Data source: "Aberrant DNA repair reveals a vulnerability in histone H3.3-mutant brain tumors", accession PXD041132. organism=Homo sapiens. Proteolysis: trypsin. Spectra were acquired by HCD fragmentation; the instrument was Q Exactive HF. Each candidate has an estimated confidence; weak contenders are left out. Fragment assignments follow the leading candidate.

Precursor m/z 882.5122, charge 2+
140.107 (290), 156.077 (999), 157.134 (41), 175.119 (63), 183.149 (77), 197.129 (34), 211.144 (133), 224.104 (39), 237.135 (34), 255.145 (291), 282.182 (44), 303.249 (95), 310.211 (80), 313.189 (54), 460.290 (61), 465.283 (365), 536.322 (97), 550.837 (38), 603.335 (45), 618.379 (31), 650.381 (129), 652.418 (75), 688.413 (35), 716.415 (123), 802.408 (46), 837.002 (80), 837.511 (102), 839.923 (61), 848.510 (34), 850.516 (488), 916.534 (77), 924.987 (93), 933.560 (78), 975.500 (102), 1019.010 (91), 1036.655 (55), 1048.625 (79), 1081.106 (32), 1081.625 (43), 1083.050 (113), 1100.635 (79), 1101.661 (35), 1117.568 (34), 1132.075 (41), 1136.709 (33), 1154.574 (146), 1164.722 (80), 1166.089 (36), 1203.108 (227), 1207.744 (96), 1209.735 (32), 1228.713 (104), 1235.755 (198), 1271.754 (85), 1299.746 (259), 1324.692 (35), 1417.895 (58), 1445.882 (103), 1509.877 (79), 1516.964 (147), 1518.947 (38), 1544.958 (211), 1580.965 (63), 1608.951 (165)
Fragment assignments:
156.077: y1 +H
255.145: y2 +V
465.283: y4 +PL
536.322: y5 +A
848.510: y7 +K[Propionyl]Q
1048.625: y9 +SL
603.335: b5
716.415: b6 +I
916.534: b8 +SL
1100.635: b9 +K[Propionyl]
550.837: b9++
1228.713: b10 +Q
1299.746: b11 +A
650.381: b11++
1509.877: b13 +PL
1608.951: b14 +V
237.135: y2-H2O
652.418: b6-CH4SO
1036.655: b9-CH4SO
1235.755: b11-CH4SO
1445.882: b13-CH4SO
1544.958: b14-CH4SO
1271.754: a11
1580.965: a14
850.516: precursor-CH4SO++
183.149: int. PL-CO
211.144: int. PL
282.182: int. APL
310.211: int. PLV
313.189: int. K[Propionyl]Q
First choice: M[Oxidation]RSVLISLK[Propionyl]QAPLVH - strong, 90%
Molecular formula: C79H138N22O21S
Monoisotopic mass: 1763.0128 Da
Share of listed intensity explained: 64%
Backbone bonds with an ion: 8 of 14
Protein match: Clathrin light chain A (CLTA, P09496)
Species: Homo sapiens
Stretches of unproven order: M1-L5, S7-L8, P12-L13